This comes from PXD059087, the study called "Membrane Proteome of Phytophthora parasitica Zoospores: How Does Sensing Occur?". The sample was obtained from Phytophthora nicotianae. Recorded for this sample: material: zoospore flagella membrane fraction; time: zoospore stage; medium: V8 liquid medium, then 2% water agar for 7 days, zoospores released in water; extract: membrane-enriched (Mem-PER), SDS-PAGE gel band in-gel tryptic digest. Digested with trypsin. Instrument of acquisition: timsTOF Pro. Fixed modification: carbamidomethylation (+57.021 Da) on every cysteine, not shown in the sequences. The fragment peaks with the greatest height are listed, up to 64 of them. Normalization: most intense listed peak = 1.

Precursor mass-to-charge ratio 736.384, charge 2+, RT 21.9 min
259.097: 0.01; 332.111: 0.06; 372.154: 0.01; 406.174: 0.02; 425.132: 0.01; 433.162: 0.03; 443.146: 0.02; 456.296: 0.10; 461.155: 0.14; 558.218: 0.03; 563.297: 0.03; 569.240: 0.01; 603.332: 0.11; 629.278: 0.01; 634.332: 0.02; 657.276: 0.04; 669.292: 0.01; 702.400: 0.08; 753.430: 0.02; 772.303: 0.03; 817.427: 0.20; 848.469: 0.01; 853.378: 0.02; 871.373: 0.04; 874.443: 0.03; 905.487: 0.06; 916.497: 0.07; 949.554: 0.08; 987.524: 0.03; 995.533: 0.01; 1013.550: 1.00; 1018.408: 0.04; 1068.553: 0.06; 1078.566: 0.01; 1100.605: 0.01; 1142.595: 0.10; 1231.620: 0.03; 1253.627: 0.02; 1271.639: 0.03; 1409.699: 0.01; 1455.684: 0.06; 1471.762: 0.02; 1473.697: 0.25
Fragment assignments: {"874.443": "y7+", "987.524": "y8+", "1100.605": "y9+", "372.154": "b3+"}
Candidate: NEQILNLNTEQR [90%]
PTMs: none
Molecular formula: C60H102N20O23
Cleavages seen: 3 of 11
Protein match: NADH dehydrogenase subunit 11 (nad11, A0A222AK80)
Measured neutral mass: 1470.753 Da
Stretches of unproven order: N1-Q3, N6-R12
Likely co-fragmented peptide: SDEEPVDVM(+15.99)PAIR/2 at m/z 737.35, with b3+ 332.111, y4+ 456.296, b4+ 461.155, y5+ 603.332, b6+ 657.276, y6+ 702.400, b7+ 772.303, y7+ 817.427, b8+ 871.373, y8+ 916.497, y9+ 1013.550, b9+ 1018.408, y10+ 1142.595